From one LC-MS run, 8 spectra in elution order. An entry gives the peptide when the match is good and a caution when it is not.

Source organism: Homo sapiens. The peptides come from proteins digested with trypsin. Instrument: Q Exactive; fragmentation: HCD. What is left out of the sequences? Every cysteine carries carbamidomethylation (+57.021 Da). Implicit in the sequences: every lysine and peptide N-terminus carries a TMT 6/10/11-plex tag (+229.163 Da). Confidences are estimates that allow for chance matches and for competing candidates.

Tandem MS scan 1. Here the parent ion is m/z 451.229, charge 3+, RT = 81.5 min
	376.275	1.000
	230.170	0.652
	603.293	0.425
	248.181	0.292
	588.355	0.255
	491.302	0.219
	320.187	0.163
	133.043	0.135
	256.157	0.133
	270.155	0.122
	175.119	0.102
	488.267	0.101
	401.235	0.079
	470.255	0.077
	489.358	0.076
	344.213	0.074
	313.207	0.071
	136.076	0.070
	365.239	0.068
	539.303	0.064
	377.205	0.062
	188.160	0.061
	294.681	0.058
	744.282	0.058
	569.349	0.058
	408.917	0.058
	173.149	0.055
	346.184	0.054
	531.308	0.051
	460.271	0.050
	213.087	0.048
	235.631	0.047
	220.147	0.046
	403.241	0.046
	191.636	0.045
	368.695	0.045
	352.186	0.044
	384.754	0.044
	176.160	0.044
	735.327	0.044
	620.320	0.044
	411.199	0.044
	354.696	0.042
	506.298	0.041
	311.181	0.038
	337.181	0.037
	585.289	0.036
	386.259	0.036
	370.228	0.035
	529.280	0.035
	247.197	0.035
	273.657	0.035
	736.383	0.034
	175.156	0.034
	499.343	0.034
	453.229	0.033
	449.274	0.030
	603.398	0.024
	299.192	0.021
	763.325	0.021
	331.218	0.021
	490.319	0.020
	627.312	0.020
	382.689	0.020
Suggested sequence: NGSDCPDK picked at isotope +1
Posterior probability: 0.99
Explained intensity: 54%; Bond coverage: 7 of 7; Order taken from the database: none
Peak assignments: imm. C(cam) = 133.043 | internal PD = 213.087 | whole tag = 230.170 | y3(2+) = 294.681 | b1 = 344.213 | y1 = 376.275 | b2 = 401.235 | a3 = 460.271 | b3-H2O = 470.255 | b3 = 488.267 | y2 = 491.302 | y3 = 588.355 | b4 = 603.293 | a5 = 735.327 | b5 = 763.325

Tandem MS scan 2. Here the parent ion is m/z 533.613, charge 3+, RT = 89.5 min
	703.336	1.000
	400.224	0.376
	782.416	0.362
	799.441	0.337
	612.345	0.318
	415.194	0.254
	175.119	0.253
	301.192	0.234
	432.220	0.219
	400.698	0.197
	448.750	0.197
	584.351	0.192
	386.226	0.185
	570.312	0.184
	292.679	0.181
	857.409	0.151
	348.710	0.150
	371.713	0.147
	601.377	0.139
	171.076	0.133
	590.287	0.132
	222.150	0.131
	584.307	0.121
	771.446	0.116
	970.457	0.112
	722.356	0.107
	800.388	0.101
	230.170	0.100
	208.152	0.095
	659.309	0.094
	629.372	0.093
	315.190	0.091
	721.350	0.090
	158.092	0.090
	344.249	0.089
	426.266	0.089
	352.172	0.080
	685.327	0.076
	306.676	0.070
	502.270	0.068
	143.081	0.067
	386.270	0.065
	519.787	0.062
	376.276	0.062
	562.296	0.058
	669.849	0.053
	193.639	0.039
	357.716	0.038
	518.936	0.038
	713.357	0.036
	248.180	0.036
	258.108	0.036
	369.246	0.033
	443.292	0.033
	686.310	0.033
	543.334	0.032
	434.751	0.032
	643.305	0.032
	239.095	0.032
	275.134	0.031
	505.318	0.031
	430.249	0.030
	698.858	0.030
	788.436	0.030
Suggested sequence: RGWP[Oxidation]GPP[Oxidation]GTP[Oxidation]GSR
Posterior probability: 0.75
Peak assignments: internal P[Oxidation]G-CO = 143.081 | y1-NH3 = 158.092 | internal P[Oxidation]G = 171.076 | y1 = 175.119 | b1(2+) = 193.639 | b2(2+) = 222.150 | whole tag = 230.170 | internal P[Oxidation]GS = 258.108 | b3-NH3(2+) = 306.676 | b3(2+) = 315.190 | y7(2+) = 352.172 | b4(2+) = 371.713 | b1 = 386.270 | b5(2+) = 400.224 | y8(2+) = 400.698 | y4-NH3 = 415.194 | b2-NH3 = 426.266 | y4 = 432.220 | b2 = 443.292 | b6(2+) = 448.750 | b9(2+) = 584.307 | y6 = 590.287 | a3 = 601.377 | b3-NH3 = 612.345 | b3 = 629.372 | y7-H2O = 685.327 | y7-NH3 = 686.310 | y7 = 703.336 | a5 = 771.446 | b5-NH3 = 782.416 | b5 = 799.441 | y8 = 800.388 | y9 = 857.409 | y10 = 970.457

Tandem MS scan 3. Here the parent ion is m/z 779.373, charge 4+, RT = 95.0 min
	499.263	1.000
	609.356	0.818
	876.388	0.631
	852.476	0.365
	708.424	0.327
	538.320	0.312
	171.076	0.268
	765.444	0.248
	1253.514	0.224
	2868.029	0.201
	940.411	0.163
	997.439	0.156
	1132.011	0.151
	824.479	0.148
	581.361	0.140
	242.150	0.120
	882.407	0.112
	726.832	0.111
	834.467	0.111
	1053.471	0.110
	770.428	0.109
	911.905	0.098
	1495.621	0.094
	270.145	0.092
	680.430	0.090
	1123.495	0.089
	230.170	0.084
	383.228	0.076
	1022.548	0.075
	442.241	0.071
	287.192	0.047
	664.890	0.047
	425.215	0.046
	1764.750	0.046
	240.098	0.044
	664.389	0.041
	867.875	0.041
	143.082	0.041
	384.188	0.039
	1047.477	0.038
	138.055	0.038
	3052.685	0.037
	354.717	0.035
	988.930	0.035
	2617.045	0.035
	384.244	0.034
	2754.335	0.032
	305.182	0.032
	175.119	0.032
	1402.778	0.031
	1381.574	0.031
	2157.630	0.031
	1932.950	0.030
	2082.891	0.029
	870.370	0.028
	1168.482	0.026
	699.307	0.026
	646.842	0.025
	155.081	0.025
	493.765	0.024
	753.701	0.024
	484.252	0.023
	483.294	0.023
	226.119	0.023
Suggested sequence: GPPGAVGSP[Oxidation]GVNGAP[Oxidation]GEAGRDGNPGNDGPP[Oxidation]GR
Posterior probability: 0.70
Peak assignments: internal P[Oxidation]G-CO = 143.082 | internal PG = 155.081 | internal P[Oxidation]G = 171.076 | y1 = 175.119 | internal PGA = 226.119 | whole tag = 230.170 | internal P[Oxidation]GV = 270.145 | b1 = 287.192 | internal P[Oxidation]GVN = 384.188 | b2 = 384.244 | y4-NH3 = 425.215 | y4 = 442.241 | y5 = 499.263 | b4 = 538.320 | a5 = 581.361 | b5 = 609.356 | a6 = 680.430 | b6 = 708.424 | y15(2+) = 726.832 | b7 = 765.444 | a8 = 824.479 | b8-H2O = 834.467 | b8 = 852.476 | y18-NH3(2+) = 867.875 | y18(2+) = 876.388 | y9 = 882.407 | y19(2+) = 911.905 | y20(2+) = 940.411 | y21-NH3(2+) = 988.930 | y21(2+) = 997.439 | b10 = 1022.548 | y11 = 1053.471 | y24-NH3(2+) = 1123.495 | y24(2+) = 1132.011

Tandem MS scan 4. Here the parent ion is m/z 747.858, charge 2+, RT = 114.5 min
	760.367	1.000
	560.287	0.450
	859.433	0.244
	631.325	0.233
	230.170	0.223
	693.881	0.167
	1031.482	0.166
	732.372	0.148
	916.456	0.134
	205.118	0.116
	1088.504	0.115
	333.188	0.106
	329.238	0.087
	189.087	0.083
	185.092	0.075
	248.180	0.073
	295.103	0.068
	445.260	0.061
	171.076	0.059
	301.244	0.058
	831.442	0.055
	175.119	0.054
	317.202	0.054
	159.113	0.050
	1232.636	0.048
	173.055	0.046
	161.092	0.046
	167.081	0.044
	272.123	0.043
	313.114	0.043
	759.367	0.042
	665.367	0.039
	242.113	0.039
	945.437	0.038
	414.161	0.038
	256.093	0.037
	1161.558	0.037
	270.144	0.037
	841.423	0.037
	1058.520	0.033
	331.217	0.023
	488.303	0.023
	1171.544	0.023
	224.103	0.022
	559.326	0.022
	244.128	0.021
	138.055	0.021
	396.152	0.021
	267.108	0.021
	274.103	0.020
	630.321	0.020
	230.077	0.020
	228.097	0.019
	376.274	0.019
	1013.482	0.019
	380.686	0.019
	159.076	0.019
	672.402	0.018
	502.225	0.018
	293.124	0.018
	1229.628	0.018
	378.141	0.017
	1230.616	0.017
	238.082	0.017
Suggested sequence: SQDAEVGDGTTSV
Posterior probability: 0.99
Explained intensity: 69%; Bond coverage: 10 of 12; Order taken from the database: S12-V13
Peak assignments: internal GT = 159.076 | internal TS-CO = 161.092 | internal TS-H2O = 171.076 | internal GD = 173.055 | internal TS = 189.087 | y2 = 205.118 | internal GDG = 230.077 | whole tag = 230.170 | internal DGT-H2O = 256.093 | internal VGD = 272.123 | internal DGT = 274.103 | b1 = 317.202 | b2 = 445.260 | b3 = 560.287 | b4 = 631.325 | a5 = 732.372 | b5 = 760.367 | a6 = 831.442 | b6-H2O = 841.423 | b6 = 859.433 | b7 = 916.456 | b8-H2O = 1013.482 | b8 = 1031.482 | b9 = 1088.504 | b10-H2O = 1171.544

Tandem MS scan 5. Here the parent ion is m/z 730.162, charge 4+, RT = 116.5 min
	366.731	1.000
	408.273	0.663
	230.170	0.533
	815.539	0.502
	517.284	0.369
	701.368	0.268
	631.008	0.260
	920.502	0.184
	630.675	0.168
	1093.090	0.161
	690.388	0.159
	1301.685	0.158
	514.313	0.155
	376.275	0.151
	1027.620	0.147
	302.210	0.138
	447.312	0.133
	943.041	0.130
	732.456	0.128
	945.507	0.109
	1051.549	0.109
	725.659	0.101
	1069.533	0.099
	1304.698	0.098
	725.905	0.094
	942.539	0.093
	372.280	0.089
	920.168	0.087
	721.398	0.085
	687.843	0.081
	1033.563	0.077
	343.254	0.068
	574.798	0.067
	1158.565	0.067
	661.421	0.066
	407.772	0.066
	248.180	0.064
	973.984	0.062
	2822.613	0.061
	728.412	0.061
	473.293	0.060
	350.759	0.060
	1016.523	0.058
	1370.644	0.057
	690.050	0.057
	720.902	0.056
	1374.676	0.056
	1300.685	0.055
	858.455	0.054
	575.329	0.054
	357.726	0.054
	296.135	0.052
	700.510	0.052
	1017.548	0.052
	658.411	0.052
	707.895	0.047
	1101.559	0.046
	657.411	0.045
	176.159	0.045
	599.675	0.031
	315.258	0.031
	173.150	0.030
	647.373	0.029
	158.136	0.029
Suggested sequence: IKDPDASKPEDWDERAK picked at isotope +1
Posterior probability: 0.99
Explained intensity: 73%; Bond coverage: 11 of 16; Order taken from the database: P4-D5, A6-K8, P9-E10, W12-D13
Peak assignments: whole tag = 230.170 | y3(2+) = 302.210 | a1 = 315.258 | b1 = 343.254 | b2(2+) = 350.759 | y4-H2O(2+) = 357.726 | y4(2+) = 366.731 | y1 = 376.275 | b3(2+) = 408.273 | y2 = 447.312 | internal KD = 473.293 | b5(2+) = 514.313 | y6(2+) = 517.284 | y7(2+) = 574.798 | y12(3+) = 630.675 | y12(3+)+i = 631.008 | y9(2+) = 687.843 | b2 = 700.510 | y14(3+) = 701.368 | p-NH3(4+) = 725.659 | p-NH3(4+)+i = 725.905 | internal PDASK = 728.412 | y4 = 732.456 | b3 = 815.539 | b11(2+) = 942.539 | b11(2+)+i = 943.041 | y12(2+) = 945.507 | b5 = 1027.620 | y6 = 1033.563 | y14(2+) = 1051.549 | b13(2+) = 1093.090 | y9 = 1374.676

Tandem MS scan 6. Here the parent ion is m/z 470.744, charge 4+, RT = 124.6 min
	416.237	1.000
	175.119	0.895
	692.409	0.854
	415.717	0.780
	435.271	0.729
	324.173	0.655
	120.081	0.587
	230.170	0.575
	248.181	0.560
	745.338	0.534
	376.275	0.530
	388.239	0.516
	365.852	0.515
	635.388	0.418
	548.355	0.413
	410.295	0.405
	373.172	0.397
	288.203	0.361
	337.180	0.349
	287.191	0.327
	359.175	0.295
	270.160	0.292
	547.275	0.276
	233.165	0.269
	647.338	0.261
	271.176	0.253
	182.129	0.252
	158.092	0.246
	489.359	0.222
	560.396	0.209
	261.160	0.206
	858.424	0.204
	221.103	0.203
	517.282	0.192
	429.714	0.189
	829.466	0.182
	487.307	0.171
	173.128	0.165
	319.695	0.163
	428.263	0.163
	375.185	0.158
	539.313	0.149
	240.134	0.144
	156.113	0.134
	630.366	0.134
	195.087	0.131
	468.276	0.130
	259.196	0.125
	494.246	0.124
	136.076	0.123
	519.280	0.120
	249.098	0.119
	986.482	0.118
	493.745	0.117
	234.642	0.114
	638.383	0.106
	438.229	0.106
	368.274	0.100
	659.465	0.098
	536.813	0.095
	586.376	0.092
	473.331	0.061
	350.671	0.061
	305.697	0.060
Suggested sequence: GEMM[Oxidation]DLQHGSLFLR picked at isotope +1
Posterior probability: 0.85
Explained intensity: 47%; Bond coverage: 10 of 13; Order taken from the database: M4-Q7
Peak assignments: imm. F = 120.081 | y1-NH3 = 158.092 | y1 = 175.119 | whole tag = 230.170 | a1 = 259.196 | y2-NH3 = 271.176 | b1 = 287.191 | y2 = 288.203 | a2 = 388.239 | b2 = 416.237 | y3 = 435.271 | a3 = 519.280 | b3 = 547.275 | y4 = 548.355 | y5 = 635.388 | y6 = 692.409 | b5-CH4SO = 745.338 | y7 = 829.466 | b6-CH4SO = 858.424 | b7-CH4SO = 986.482

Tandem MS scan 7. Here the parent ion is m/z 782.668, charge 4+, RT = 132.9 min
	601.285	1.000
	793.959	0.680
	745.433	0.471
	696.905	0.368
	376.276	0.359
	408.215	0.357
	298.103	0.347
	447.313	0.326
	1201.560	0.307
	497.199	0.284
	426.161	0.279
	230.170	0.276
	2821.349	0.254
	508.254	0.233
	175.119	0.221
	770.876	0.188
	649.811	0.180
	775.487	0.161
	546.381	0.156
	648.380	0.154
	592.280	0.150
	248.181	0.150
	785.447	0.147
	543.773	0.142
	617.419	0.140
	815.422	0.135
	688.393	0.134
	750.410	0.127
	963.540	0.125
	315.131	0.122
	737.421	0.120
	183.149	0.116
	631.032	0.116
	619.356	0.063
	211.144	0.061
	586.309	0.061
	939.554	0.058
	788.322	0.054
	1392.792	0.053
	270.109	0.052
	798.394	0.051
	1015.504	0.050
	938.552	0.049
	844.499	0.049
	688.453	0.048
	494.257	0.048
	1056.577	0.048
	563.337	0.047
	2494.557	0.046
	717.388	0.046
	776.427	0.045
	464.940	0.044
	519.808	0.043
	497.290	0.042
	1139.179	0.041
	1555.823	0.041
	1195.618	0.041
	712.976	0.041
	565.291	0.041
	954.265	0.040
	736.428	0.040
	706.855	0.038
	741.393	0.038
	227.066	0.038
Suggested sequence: REGAGDAEADPLEPPPPQQQLGLSLRR picked at isotope +1
Posterior probability: 0.90
Explained intensity: 60%; Bond coverage: 10 of 26; Order taken from the database: R1-D6, A7-E8, L12-E13, P17-R26
Peak assignments: y1 = 175.119 | internal PL-CO = 183.149 | internal PL = 211.144 | whole tag = 230.170 | internal EGAG = 315.131 | b6(2+) = 408.215 | y12(3+) = 464.940 | y13(3+) = 497.290 | b8(2+) = 508.254 | b9(2+) = 543.773 | b10-H2O(2+) = 592.280 | b10(2+) = 601.285 | y11(2+) = 648.380 | b11(2+) = 649.811 | y12-NH3(2+) = 688.393 | y12(2+) = 696.905 | y13-H2O(2+) = 736.428 | y13(2+) = 745.433 | b13(2+) = 770.876 | y14-NH3(2+) = 785.447 | y14(2+) = 793.959 | b6-NH3 = 798.394 | b6 = 815.422 | y17(2+) = 963.540 | b8 = 1015.504 | y19(2+) = 1056.577 | b10 = 1201.560

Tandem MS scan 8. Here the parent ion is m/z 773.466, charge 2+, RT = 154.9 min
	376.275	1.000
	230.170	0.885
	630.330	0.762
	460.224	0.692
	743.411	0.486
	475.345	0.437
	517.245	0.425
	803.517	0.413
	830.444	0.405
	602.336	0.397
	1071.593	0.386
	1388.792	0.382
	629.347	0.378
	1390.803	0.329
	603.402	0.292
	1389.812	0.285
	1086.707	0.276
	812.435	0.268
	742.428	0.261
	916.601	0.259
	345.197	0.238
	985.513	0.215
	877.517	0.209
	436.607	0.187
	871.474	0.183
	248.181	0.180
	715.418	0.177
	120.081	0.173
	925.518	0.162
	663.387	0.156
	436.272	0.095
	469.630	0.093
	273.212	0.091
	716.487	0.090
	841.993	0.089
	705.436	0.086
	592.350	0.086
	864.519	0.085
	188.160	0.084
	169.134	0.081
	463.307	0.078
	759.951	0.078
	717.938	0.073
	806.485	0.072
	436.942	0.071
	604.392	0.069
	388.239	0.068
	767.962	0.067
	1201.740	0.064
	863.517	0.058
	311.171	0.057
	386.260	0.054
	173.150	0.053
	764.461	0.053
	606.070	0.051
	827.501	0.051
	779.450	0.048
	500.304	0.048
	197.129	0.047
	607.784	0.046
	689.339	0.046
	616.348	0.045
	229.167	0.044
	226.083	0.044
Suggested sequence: DDGLISLQVK
Posterior probability: 0.99
Explained intensity: 62%; Bond coverage: 9 of 9; Order taken from the database: none
Peak assignments: whole tag = 230.170 | b1 = 345.197 | y1 = 376.275 | b2 = 460.224 | y2 = 475.345 | b3 = 517.245 | a4 = 602.336 | y3 = 603.402 | b4 = 630.330 | a5 = 715.418 | y4 = 716.487 | b5 = 743.411 | p-H2O(2+) = 764.461 | y5 = 803.517 | b6-H2O = 812.435 | b6 = 830.444 | y6 = 916.601 | b7-H2O = 925.518 | b8 = 1071.593 | y8 = 1086.707 | y9 = 1201.740